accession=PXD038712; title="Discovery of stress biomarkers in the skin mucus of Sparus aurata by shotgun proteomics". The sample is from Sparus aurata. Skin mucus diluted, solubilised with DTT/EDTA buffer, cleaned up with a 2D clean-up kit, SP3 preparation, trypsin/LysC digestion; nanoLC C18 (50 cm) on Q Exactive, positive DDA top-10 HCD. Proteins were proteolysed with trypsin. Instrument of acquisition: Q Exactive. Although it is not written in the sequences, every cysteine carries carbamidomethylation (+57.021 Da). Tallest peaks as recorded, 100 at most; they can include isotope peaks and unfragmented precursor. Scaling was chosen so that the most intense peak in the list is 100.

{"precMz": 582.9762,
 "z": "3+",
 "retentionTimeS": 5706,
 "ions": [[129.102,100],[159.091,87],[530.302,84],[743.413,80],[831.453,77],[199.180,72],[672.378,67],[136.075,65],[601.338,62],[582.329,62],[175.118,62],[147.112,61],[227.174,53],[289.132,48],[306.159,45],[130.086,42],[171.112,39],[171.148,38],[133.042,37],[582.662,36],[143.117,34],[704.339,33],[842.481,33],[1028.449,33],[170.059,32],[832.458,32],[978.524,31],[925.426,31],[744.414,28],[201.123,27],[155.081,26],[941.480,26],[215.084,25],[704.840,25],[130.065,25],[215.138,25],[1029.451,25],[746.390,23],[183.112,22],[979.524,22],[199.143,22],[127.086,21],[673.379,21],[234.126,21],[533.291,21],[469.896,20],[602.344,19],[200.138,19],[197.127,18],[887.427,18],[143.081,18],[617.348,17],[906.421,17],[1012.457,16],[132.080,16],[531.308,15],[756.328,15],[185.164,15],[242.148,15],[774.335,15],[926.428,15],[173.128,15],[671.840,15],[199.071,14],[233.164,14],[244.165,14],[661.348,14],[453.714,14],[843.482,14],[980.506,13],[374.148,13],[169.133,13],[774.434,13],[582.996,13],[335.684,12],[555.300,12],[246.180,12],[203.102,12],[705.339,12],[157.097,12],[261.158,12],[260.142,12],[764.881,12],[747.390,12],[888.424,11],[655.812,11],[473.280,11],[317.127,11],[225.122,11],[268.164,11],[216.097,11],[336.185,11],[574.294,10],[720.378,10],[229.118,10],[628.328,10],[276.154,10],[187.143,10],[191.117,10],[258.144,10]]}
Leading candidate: VATMSQSSIVAAAGNIAR
Probability correct: 0.99
Mods: none
Precursor mass error: -1.5 ppm
Cleavages seen: 8 of 17
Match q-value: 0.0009
Protein: Nuclear pore complex protein Nup155 (NUP155, A0A671YH61)
Measured neutral mass: 1745.907 Da
Order taken from the database: V1-A2, T3-I9, N15-A17
Marked peaks: a2 143.117, b2 171.112, y1 175.118, int VAA 242.148, a3 244.165, y4 473.280, y5 530.302, y5+i 531.308, y6 601.338, y6+i 602.344, y7 672.378, y7+i 673.379, y8 743.413, y8+i 744.414, b8-18 774.335, y9 842.481, y9+i 843.482, b9-18 887.427, b9-18+i 888.424